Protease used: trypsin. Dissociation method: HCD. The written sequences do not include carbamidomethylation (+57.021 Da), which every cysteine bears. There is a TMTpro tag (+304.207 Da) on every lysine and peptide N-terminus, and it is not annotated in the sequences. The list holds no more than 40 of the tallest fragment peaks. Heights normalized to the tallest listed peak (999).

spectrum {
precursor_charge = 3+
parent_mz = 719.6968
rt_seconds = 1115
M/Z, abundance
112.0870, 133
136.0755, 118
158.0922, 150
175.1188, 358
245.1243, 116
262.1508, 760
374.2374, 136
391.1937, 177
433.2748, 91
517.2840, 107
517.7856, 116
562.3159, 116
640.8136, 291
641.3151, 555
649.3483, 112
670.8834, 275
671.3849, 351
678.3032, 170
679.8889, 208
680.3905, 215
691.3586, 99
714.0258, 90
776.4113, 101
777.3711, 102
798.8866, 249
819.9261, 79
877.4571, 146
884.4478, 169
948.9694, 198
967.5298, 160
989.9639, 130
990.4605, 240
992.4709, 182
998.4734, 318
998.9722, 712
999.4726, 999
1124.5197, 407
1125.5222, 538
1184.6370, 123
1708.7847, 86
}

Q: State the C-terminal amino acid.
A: Arginine, written R.

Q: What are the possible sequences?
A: QESLDRPSYVASEESR, 0.99

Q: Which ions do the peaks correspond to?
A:
175.12 → y1
262.15 → y2
391.19 → y3
678.30 → y6
777.37 → y7
1124.52 → y10
640.81 → y11^2
433.27 → b1
562.32 → b2
649.35 → b3
877.46 → b5
517.28 → b6^2
158.09 → y1-NH3
245.12 → y2-NH3
714.03 → p-NH3^3
112.09 → imm R-NH3
136.08 → imm Y
517.79 → b6^2 M+1
1125.52 → y10 M+1

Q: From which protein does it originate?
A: Ankyrin repeat and SOCS box protein 6 (ASB6, Q9NWX5), residues 33 to 48.

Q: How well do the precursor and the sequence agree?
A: The expected m/z is 719.6963, making the error +0.7 ppm.

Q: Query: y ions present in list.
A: y1, y2, y3, y6, y7, y10 and y11.